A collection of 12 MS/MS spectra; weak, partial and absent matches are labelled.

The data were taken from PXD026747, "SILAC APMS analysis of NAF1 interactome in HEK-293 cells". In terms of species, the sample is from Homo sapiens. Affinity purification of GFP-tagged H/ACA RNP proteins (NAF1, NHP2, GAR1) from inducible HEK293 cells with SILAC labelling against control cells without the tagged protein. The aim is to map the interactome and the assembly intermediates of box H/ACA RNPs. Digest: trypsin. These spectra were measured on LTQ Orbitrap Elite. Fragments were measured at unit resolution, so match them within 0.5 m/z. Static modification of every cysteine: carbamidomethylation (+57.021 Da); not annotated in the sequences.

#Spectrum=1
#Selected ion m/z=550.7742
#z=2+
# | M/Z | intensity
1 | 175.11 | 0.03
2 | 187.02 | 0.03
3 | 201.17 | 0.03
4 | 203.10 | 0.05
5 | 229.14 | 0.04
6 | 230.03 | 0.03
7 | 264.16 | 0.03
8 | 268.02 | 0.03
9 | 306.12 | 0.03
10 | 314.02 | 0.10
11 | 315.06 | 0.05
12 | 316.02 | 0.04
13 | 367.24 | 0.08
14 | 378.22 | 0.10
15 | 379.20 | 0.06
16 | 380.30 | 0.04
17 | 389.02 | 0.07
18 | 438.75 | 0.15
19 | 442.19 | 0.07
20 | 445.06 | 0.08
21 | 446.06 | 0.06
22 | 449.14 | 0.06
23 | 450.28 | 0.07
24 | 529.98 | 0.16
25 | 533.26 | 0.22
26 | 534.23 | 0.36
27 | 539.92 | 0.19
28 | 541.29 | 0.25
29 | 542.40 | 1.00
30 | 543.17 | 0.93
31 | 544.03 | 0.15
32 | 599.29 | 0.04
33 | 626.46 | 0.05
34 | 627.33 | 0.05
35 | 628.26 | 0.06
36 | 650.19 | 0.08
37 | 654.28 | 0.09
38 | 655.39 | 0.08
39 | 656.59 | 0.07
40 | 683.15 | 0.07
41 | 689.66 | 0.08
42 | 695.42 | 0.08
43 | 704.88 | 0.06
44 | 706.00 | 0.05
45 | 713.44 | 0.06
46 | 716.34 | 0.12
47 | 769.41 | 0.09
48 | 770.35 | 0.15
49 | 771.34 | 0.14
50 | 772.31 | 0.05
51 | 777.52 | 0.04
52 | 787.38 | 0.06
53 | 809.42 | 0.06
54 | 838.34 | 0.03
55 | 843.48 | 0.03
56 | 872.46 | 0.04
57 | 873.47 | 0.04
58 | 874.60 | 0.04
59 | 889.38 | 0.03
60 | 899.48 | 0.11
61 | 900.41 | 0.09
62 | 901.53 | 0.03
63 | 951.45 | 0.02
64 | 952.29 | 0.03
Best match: DSEDIYNLK[Label:2H(4)]
ID confidence: probable
Peak assignments: a2 at 175.11, b2 at 203.10, y2 at 264.16, b3-H2O at 314.02, y3 at 378.22, y4 at 541.29, y5 at 654.28, y6 at 769.41

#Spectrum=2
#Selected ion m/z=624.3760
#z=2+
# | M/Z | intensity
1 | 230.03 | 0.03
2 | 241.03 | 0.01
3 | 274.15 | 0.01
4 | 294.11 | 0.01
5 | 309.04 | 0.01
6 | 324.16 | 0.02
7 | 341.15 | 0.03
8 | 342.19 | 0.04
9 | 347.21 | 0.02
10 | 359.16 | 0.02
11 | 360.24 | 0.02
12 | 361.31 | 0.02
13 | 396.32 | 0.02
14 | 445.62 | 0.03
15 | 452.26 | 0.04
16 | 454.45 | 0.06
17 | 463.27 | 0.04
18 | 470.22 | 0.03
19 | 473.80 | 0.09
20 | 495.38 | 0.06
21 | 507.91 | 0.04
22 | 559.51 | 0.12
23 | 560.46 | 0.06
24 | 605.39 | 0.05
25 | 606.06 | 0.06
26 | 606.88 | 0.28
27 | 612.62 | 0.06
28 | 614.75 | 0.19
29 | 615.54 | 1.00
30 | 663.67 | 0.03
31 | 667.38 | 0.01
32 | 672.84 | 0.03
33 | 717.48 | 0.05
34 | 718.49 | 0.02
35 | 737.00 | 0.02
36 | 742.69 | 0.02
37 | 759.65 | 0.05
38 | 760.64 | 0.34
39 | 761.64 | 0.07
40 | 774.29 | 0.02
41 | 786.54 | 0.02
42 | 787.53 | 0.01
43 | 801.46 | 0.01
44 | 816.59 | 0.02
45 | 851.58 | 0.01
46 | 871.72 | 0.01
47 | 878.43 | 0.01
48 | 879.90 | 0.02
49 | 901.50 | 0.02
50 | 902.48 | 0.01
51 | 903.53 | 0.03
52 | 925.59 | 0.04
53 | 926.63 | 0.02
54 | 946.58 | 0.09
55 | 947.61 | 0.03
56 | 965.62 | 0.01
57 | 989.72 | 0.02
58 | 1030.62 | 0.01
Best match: EETQPPVALK[Label:2H(4)]K[Label:2H(4)]
ID confidence: confident
Peak assignments: b3-H2O at 342.19, b3 at 360.24, y3 at 396.32, b4-H2O at 470.22, y9^2+ at 495.38, p-H2O^2+ at 615.54, y6 at 663.67, y7 at 760.64, y7 iso1 at 761.64, y9 at 989.72

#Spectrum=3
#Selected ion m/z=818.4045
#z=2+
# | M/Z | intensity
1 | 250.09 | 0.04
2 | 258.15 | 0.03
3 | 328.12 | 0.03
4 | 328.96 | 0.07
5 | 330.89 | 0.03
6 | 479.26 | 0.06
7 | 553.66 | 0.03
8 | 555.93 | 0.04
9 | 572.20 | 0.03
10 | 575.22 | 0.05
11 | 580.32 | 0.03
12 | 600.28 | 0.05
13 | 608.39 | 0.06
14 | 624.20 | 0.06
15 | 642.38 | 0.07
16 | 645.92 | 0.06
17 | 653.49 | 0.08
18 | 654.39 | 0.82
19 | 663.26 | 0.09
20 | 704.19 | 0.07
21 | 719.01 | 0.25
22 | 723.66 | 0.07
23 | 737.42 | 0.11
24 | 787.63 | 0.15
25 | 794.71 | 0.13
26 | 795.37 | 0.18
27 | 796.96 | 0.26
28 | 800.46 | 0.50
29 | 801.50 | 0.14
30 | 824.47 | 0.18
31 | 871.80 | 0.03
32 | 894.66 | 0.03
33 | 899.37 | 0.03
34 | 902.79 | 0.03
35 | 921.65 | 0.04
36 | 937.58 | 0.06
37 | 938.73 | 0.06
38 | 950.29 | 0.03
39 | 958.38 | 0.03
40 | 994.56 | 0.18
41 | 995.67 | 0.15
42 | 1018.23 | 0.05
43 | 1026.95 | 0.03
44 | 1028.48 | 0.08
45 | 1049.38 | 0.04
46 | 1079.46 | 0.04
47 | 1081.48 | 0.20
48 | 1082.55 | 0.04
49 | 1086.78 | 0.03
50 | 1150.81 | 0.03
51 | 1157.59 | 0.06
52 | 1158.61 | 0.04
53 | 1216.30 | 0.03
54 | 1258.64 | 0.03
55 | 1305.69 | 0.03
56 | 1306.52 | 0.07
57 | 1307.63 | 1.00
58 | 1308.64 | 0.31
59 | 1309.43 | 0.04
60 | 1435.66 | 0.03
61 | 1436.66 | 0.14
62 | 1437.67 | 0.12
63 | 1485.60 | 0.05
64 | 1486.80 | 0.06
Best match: AQEPESGLSEETQVK[Label:2H(4)]
ID confidence: confident
Peak assignments: y2 at 250.09, y4 at 479.26, y5 at 608.39, b6-H2O at 624.20, b6 at 642.38, y12^2+ at 654.39, y13^2+ at 719.01, y6 at 737.42, b8-NH3 at 795.37, y7 at 824.47, b9 at 899.37, y8 at 937.58, y9 at 994.56, b10 at 1028.48, y10 at 1081.48, y10 iso1 at 1082.55, b11 at 1157.59, b11 iso1 at 1158.61, b12 at 1258.64, y12 at 1307.63, y12 iso1 at 1308.64, y13 at 1436.66, y13 iso1 at 1437.67, b14 at 1485.60

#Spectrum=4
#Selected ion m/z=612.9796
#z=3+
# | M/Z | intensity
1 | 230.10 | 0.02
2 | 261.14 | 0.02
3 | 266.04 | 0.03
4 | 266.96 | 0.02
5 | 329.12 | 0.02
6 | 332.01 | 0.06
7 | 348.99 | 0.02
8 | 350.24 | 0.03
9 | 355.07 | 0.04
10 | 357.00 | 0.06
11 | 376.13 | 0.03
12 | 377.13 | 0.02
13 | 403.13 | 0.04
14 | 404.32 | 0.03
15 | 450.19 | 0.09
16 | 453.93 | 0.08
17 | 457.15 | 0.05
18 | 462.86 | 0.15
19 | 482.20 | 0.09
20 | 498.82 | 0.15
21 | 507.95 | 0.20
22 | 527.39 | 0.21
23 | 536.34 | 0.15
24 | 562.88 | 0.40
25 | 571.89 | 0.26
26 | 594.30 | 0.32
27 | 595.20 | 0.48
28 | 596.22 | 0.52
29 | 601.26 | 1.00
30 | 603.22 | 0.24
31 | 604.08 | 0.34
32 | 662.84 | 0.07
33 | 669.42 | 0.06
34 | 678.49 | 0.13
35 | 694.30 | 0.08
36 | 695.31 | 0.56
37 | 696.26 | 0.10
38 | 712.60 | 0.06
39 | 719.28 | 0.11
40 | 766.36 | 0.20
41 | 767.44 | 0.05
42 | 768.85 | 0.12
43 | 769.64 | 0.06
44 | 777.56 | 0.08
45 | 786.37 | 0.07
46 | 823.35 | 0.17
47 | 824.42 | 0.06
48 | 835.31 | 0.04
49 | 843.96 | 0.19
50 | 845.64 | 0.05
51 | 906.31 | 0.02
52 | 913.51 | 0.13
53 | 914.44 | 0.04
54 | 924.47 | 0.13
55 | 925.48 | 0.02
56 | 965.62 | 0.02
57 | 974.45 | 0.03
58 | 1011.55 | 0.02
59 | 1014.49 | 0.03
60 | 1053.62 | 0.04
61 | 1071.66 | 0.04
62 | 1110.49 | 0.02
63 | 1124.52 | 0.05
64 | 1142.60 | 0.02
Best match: K[Label:2H(4)]TCTTVAFTQVNSEDK[Label:2H(4)]
ID confidence: confident
Peak assignments: y2 at 266.04, b3-H2O at 376.13, b8^2+ at 457.15, y8^2+ at 462.86, y4 at 482.20, b9-H2O^2+ at 498.82, b9^2+ at 507.95, y9-H2O^2+ at 527.39, y9^2+ at 536.34, b10-H2O^2+ or y10-H2O^2+ at 562.88, y10^2+ or b10^2+ at 571.89, y5 or b5 at 596.22, y12-H2O^2+ at 662.84, b12-H2O^2+ at 669.42, b12^2+ at 678.49, y6 or b6 at 695.31, b7 at 766.36, b7 iso1 at 767.44, b14-H2O^2+ at 777.56, b14^2+ at 786.37, y7 at 823.35, y7 iso1 at 824.42, b15^2+ or y15-H2O^2+ at 843.96, b8 at 913.51, b8 iso1 at 914.44, y8 at 924.47, y8 iso1 at 925.48, b9 at 1014.49

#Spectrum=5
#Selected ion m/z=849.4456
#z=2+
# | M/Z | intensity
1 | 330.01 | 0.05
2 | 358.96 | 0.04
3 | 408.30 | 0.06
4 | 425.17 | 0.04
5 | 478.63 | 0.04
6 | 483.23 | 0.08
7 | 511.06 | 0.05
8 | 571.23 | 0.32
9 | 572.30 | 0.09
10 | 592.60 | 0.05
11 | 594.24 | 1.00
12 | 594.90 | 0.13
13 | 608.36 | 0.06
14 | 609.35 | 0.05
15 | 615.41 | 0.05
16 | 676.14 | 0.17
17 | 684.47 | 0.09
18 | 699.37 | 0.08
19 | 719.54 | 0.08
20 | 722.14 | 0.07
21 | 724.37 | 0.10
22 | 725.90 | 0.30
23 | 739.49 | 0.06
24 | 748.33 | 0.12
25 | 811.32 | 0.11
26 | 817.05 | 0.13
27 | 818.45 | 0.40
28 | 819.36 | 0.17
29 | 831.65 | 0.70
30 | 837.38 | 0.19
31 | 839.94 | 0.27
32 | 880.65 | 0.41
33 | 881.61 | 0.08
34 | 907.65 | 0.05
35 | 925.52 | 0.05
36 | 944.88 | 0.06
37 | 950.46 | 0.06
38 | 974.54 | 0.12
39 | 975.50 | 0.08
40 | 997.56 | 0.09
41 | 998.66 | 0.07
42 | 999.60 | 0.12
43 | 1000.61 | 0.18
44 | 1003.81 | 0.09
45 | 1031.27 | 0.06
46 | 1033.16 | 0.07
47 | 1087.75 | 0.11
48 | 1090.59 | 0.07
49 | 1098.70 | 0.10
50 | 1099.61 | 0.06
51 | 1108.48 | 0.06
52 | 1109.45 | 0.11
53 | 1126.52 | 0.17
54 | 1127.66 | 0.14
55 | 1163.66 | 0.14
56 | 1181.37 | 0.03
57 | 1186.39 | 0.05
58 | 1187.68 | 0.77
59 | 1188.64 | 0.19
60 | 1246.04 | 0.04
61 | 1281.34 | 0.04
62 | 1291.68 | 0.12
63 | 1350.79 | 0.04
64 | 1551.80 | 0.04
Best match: FSIYPPIPGEESSLR[Label:13C(6)]
ID confidence: likely
Peak assignments: b3-H2O at 330.01, a4 at 483.23, y11^2+ at 594.24, b5 at 608.36, y12^2+ at 676.14, b7 at 818.45, b7 iso1 at 819.36, y8 at 880.65, y8 iso1 at 881.61, y10 at 1090.59, y11 at 1187.68, y11 iso1 at 1188.64, y12 at 1350.79

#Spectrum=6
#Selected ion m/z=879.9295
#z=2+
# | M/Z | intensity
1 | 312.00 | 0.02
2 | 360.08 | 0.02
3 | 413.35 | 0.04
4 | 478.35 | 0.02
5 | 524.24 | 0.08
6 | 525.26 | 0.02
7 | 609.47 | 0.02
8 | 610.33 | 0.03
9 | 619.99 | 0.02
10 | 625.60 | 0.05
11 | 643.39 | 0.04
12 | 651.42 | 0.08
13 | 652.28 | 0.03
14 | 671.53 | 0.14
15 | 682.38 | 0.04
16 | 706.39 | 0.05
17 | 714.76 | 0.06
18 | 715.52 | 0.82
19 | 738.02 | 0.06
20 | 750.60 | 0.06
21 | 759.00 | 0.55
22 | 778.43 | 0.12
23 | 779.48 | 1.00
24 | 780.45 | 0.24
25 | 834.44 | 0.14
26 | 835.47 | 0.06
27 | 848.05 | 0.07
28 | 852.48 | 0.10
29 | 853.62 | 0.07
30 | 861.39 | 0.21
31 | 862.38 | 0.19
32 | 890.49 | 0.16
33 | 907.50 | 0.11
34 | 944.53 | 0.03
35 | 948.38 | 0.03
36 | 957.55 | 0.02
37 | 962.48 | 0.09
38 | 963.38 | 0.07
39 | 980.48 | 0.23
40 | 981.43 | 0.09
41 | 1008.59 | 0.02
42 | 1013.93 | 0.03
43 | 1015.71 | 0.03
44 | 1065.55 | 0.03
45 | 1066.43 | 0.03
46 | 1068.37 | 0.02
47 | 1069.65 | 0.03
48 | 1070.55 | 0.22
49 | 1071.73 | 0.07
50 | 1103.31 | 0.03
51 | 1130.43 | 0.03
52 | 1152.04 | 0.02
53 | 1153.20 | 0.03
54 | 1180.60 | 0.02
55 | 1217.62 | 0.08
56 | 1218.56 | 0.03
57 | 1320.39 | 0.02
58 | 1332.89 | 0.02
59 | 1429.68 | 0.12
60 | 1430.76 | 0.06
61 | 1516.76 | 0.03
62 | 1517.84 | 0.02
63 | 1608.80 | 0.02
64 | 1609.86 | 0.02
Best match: ELSPDFYQPGPDYVK[Label:2H(4)]
ID confidence: confident
Peak assignments: y3 at 413.35, b5-H2O at 524.24, y10^2+ at 609.47, y6 at 682.38, y12-H2O^2+ at 706.39, y12^2+ at 715.52, y13^2+ at 759.00, y7 at 779.48, y7 iso1 at 780.45, b7-H2O at 834.44, b7-H2O iso1 at 835.47, b7 at 852.48, b7 iso1 at 853.62, y8-NH3 at 890.49, y8 at 907.50, b8-H2O at 962.48, b8 at 980.48, b8 iso1 at 981.43, y9 at 1070.55, y9 iso1 at 1071.73, y10 at 1217.62, y10 iso1 at 1218.56, y12 at 1429.68, y12 iso1 at 1430.76, y13 at 1516.76, y13 iso1 at 1517.84, b14 at 1608.80, b14 iso1 at 1609.86

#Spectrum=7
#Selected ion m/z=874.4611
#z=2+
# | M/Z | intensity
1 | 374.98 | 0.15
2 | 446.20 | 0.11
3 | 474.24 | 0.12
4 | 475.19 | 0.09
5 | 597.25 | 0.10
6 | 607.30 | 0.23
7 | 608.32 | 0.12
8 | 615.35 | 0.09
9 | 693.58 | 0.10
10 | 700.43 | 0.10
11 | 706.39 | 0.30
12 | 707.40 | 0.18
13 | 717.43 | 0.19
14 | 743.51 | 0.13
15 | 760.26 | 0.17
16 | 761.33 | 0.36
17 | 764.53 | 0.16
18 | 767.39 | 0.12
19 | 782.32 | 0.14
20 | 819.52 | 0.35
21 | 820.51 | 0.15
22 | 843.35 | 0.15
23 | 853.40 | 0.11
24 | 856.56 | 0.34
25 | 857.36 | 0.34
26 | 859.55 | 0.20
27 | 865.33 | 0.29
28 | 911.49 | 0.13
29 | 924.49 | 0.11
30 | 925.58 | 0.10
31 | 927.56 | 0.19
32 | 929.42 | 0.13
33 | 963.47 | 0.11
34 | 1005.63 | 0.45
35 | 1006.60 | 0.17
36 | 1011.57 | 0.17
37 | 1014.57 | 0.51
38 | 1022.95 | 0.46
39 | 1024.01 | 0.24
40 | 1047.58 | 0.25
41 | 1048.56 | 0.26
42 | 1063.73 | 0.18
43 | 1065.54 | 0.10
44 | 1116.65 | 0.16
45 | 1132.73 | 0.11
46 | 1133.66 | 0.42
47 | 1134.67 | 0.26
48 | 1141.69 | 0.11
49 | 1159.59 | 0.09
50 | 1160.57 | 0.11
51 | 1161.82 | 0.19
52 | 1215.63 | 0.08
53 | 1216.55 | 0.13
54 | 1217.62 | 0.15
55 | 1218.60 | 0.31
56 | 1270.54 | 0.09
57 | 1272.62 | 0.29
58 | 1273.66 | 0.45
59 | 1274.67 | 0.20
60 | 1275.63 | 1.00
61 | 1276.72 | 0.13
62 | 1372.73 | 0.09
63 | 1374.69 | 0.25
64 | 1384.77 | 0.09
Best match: LDEGTVQWIVDQAAAK[Label:2H(4)]
ID confidence: probable
Peak assignments: y5-H2O at 474.24, b6-H2O at 597.25, y6 at 607.30, y6 iso1 at 608.32, b6 at 615.35, y7 at 706.39, y7 iso1 at 707.40, b7 at 743.51, y8 at 819.52, y8 iso1 at 820.51, b8-H2O at 911.49, b8 at 929.42, y9 at 1005.63, y9 iso1 at 1006.60, y10-NH3 at 1116.65, y10 at 1133.66, y10 iso1 at 1134.67, b10 at 1141.69, y13-H2O at 1372.73, b12 at 1384.77

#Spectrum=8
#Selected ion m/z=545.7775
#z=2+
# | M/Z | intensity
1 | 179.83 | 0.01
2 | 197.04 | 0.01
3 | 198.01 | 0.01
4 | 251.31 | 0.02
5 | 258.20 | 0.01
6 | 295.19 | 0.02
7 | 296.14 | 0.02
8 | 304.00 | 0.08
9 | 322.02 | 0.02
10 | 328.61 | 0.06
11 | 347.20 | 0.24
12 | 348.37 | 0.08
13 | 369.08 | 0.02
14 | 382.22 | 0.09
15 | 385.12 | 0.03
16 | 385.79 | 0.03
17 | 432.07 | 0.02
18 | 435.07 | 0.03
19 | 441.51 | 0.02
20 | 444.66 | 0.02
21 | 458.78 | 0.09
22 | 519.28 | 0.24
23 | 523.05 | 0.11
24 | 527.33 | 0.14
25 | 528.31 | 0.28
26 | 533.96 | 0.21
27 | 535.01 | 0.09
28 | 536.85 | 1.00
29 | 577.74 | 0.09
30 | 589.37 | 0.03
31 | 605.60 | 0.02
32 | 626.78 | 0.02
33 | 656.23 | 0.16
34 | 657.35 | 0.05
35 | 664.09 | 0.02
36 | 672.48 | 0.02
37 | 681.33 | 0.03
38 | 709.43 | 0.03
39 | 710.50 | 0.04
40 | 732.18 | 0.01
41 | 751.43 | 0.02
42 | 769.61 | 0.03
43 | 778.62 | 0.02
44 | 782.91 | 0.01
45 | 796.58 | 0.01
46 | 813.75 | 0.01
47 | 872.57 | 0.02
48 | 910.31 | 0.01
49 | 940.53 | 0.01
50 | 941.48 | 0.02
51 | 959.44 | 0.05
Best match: SSFLHHSNR[Label:13C(6)]
ID confidence: confident
Peak assignments: y2 at 295.19, b3-H2O at 304.00, b3 at 322.02, y5^2+ at 328.61, y3 at 382.22, y6^2+ at 385.12, b4 at 435.07, y7^2+ at 458.78, y4 at 519.28, p-H2O^2+ at 536.85, y5 at 656.23, y5 iso1 at 657.35, a6 at 681.33, b6 at 709.43, y6-H2O at 751.43, y6 at 769.61

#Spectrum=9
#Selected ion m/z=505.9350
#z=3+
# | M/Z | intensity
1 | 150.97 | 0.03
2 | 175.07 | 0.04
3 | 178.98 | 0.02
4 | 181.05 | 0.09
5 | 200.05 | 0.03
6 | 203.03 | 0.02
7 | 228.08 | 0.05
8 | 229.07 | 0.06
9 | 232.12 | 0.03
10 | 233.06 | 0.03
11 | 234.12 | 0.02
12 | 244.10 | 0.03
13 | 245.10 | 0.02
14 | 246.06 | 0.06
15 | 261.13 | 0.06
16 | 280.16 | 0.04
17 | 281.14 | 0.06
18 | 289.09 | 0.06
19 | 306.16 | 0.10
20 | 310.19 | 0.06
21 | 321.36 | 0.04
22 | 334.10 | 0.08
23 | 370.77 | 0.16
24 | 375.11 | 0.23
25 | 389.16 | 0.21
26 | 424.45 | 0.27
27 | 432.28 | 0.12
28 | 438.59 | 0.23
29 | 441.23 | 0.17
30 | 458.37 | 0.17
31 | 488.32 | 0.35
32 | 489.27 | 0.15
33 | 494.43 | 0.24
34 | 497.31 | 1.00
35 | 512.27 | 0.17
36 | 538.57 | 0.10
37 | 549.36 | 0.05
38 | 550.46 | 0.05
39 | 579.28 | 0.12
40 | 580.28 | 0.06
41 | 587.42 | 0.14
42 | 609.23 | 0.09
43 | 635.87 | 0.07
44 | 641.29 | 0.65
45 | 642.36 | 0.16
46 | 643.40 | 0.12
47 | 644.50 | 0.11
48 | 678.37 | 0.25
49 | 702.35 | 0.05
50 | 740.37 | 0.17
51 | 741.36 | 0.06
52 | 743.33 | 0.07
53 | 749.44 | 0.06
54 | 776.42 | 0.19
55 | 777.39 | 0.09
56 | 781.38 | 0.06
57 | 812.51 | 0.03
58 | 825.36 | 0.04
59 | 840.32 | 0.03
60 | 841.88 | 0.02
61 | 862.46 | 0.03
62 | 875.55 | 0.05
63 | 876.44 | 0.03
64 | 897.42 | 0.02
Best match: VK[Label:2H(4)]EGMNIVEAMER[Label:13C(6)]
ID confidence: confident
Peak assignments: y1 at 181.05, b2 at 232.12, y2 at 310.19, y6^2+ at 370.77, b7^2+ at 389.16, b8^2+ at 438.59, y3 at 441.23, y4 at 512.27, b10^2+ at 538.57, b5 at 549.36, y5 at 641.29, y5 iso1 at 642.36, y6 at 740.37, y6 iso1 at 741.36, b7 at 776.42, b7 iso1 at 777.39, b8 at 875.55, b8 iso1 at 876.44

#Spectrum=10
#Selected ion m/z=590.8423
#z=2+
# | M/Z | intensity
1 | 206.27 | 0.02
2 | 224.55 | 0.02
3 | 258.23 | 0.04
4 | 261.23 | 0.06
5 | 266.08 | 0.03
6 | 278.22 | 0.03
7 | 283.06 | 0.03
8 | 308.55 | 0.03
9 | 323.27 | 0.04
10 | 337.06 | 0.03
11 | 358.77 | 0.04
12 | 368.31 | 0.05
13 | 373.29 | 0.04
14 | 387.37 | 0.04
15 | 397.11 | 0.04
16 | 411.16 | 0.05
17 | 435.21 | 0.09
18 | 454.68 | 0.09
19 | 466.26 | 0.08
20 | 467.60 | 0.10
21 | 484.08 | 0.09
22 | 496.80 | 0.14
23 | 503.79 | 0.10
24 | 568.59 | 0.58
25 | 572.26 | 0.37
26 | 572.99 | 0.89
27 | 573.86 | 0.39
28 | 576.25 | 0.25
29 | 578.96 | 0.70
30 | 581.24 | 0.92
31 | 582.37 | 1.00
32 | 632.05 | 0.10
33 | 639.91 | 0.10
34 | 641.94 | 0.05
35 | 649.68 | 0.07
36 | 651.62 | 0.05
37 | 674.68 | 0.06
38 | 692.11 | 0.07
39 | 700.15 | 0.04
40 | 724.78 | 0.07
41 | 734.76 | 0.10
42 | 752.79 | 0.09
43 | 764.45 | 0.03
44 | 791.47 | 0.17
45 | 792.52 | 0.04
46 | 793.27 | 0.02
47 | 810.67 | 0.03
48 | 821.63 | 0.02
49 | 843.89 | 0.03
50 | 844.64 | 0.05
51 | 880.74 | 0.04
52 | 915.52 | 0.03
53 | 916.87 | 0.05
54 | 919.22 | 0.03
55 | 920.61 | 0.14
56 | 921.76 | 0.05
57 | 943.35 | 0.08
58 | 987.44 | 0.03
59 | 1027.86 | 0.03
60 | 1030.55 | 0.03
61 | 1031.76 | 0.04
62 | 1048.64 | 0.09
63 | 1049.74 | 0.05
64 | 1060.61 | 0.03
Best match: K[Label:2H(4)]QEGPATQVSK[Label:2H(4)]
ID confidence: likely
Peak assignments: b2 at 261.23, b3-NH3 at 373.29, y7 at 734.76, y8 at 791.47, y8 iso1 at 792.52, b8 at 844.64, y9 at 920.61, y9 iso1 at 921.76, b9 at 943.35, y10 at 1048.64, y10 iso1 at 1049.74

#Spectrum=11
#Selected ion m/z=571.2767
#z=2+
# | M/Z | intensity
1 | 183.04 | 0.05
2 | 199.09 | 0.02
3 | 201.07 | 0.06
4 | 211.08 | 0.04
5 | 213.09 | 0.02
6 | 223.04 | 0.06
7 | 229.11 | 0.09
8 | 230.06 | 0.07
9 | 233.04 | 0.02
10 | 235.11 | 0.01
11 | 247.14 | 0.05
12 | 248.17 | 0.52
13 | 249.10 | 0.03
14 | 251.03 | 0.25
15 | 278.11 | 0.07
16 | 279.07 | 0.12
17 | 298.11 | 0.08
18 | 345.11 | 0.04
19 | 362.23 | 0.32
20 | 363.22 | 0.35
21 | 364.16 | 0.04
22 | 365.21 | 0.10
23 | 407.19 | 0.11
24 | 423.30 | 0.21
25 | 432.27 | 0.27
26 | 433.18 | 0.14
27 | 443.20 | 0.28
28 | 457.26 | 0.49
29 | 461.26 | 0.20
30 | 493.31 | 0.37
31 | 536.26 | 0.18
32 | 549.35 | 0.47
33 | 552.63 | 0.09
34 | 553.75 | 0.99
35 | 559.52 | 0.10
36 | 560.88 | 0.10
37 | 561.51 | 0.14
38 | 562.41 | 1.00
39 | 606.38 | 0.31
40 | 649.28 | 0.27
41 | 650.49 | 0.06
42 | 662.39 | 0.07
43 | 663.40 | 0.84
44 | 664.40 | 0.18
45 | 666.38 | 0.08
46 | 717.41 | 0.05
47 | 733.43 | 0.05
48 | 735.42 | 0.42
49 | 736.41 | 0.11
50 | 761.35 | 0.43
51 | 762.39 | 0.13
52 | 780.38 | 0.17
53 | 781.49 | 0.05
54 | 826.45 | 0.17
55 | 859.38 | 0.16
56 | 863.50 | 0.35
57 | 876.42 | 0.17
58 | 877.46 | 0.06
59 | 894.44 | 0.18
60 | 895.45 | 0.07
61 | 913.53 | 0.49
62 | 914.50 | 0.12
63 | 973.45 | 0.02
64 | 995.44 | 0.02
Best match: EVSYNWDPK[Label:2H(4)]
ID confidence: confident
Peak assignments: a2 at 201.07, b2-H2O at 211.08, b2 at 229.11, y2 at 248.17, b3-H2O at 298.11, y3 at 363.22, y3 iso1 at 364.16, y7^2+ at 457.26, b4-H2O at 461.26, y4 at 549.35, p-H2O^2+ at 562.41, y5 at 663.40, y5 iso1 at 664.40, b6-H2O at 761.35, y6 at 826.45, b7-H2O at 876.42, b7 at 894.44, y7 at 913.53, y7 iso1 at 914.50, b8-H2O at 973.45, y8-NH3 at 995.44

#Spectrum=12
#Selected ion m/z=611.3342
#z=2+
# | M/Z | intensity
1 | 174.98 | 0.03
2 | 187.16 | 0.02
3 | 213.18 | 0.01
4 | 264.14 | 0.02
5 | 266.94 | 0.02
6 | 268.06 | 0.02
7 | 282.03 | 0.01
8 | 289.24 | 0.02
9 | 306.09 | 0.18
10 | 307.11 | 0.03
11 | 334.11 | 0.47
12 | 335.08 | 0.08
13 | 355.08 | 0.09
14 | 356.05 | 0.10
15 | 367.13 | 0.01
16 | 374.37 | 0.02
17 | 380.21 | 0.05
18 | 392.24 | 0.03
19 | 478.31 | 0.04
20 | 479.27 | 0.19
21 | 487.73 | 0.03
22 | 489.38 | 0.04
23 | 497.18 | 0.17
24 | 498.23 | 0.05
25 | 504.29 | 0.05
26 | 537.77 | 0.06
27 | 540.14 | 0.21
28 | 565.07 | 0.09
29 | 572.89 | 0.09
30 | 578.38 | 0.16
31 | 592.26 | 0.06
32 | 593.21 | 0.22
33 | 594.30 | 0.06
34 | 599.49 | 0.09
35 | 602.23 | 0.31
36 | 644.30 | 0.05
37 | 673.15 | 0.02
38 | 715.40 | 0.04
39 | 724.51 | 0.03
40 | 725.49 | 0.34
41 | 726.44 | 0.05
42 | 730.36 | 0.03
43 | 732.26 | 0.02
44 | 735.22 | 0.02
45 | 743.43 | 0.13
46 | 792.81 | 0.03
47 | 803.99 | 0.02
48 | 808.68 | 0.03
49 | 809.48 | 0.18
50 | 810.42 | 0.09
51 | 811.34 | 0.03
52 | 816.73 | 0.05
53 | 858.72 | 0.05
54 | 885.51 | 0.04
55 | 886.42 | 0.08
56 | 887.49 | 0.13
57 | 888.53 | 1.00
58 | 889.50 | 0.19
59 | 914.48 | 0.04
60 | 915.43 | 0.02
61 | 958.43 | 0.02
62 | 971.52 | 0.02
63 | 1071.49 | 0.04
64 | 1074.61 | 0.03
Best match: FWYFVSQLK[Label:2H(4)]
ID confidence: confident
Peak assignments: y2 at 264.14, a2 at 306.09, b2 at 334.11, y3 at 392.24, y4 at 479.27, b3 at 497.18, b3 iso1 at 498.23, y8^2+ at 537.77, y5 at 578.38, p-H2O^2+ at 602.23, b4 at 644.30, a5 at 715.40, y6 at 725.49, y6 iso1 at 726.44, b5 at 743.43, y7 at 888.53, y7 iso1 at 889.50, b7 at 958.43, b8 at 1071.49, y8 at 1074.61